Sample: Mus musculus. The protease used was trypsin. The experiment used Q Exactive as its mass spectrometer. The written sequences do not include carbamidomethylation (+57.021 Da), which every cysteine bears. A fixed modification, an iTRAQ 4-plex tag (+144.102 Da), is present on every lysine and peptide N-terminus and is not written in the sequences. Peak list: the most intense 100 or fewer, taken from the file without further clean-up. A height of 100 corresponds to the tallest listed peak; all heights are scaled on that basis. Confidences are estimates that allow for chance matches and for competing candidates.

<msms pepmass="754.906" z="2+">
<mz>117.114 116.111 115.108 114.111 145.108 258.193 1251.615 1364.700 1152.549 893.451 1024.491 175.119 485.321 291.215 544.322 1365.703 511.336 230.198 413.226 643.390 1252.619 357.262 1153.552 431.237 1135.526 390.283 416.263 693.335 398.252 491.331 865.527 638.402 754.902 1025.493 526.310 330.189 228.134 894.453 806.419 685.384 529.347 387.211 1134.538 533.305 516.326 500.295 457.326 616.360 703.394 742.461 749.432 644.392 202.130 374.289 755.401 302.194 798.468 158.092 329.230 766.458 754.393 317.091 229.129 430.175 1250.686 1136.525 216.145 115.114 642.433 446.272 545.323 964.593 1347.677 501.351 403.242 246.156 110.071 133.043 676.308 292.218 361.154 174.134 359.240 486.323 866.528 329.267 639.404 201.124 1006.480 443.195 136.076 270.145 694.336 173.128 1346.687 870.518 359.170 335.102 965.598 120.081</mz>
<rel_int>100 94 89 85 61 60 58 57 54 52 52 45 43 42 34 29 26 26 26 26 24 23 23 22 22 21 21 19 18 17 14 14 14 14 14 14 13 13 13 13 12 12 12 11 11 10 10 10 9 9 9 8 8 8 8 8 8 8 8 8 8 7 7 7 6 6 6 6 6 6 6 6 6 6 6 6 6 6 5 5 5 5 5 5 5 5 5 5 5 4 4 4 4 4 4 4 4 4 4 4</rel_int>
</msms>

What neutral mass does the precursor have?
M = (m/z − 1.00728) × 2 = 1507.797 Da.

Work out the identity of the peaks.
175.119	y_1
246.156	y_2
359.240	y_3
446.272	y_4
533.305	y_5
693.335	y_6
806.419	y_7
893.451	y_8
1024.491	y_9
1152.549	y_10
1251.615	y_11
258.193	b_1
357.262	b_2
485.321	b_3
616.360	b_4
703.394	b_5
158.092	y_1-NH3
229.129	y_2-NH3
676.308	y_6-NH3
1006.480	y_9-H2O
1134.538	y_10-H2O
1135.526	y_10-NH3
685.384	b_5-H2O
798.468	b_6-H2O
230.198	a_1
329.267	a_2
457.326	a_3
754.902	p^2+
173.128	int SI-CO
201.124	int SI
228.134	int VQ
317.091	int CSS-H2O
335.102	int CSS
361.154	int SIC
133.043	imm(C(cam))
145.108	tag ion
114.111	reporter ion
115.108	reporter ion
115.114	reporter ion
116.111	reporter ion
117.114	reporter ion
486.323	b_3 isotope
694.336	y_6 isotope
755.401	p^2+ isotope
894.453	y_8 isotope
1025.493	y_9 isotope
1136.525	y_10-NH3 isotope
1153.552	y_10 isotope
1252.619	y_11 isotope

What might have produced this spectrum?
{"LVQMSICSSLAR": 0.99}

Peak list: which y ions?
y1, y2, y3, y4, y5, y6, y7, y8, y9, y10 and y11.

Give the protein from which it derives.
3'(2'),5'-bisphosphate nucleotidase 1 (Bpnt1, Q9Z0S1), residues 53 to 64.

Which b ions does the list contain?
b1, b2, b3, b4 and b5.